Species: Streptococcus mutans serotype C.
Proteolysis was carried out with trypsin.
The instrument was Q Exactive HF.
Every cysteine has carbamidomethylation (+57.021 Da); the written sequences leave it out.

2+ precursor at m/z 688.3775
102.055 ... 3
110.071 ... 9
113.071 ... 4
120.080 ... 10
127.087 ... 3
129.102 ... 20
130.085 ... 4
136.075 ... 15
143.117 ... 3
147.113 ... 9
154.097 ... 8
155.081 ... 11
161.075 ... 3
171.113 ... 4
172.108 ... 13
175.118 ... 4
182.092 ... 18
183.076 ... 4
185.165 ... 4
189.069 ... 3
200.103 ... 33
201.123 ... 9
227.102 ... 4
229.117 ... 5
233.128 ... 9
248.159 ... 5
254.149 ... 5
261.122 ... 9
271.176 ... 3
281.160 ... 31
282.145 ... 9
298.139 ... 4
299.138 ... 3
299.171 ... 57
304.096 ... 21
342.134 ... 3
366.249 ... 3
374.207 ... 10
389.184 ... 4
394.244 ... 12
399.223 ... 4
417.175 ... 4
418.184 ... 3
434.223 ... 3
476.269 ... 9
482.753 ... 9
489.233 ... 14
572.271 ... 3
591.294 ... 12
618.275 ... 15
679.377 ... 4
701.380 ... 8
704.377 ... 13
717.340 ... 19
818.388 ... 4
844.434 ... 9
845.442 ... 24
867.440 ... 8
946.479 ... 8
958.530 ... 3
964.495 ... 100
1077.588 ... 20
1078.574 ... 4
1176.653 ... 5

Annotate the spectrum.
147.113: y1
248.159: y2
476.269: y4
591.294: y5
704.377: y6
867.440: y7
434.223: y7^2+
964.495: y8
482.753: y8^2+
1077.588: y9
1176.653: y10
200.103: b2
299.171: b3
129.102: y1-H2O
130.085: y1-NH3
946.479: y8-H2O
182.092: b2-H2O
183.076: b2-NH3
281.160: b3-H2O
282.145: b3-NH3
394.244: b4-H2O
172.108: a2
271.176: a3
679.377: parent-H2O^2+
143.117: int(AV-CO)
171.113: int(AV)
201.123: int(VT)
229.117: int(LD)
233.128: int(PY-CO)
261.122: int(PY)
374.207: int(IPY)
489.233: int(PYLD)
618.275: int(PYLDE)
717.340: int(PYLDEV)
102.055: immonium E
136.075: immonium Y

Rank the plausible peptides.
{"QAVIPYLDEVTK": "99%"}

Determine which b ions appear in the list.
b2 and b3.

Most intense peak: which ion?
The signal at m/z 964.495 corresponds to y8, namely the last 8 residues (PYLDEVTK), charge 1+.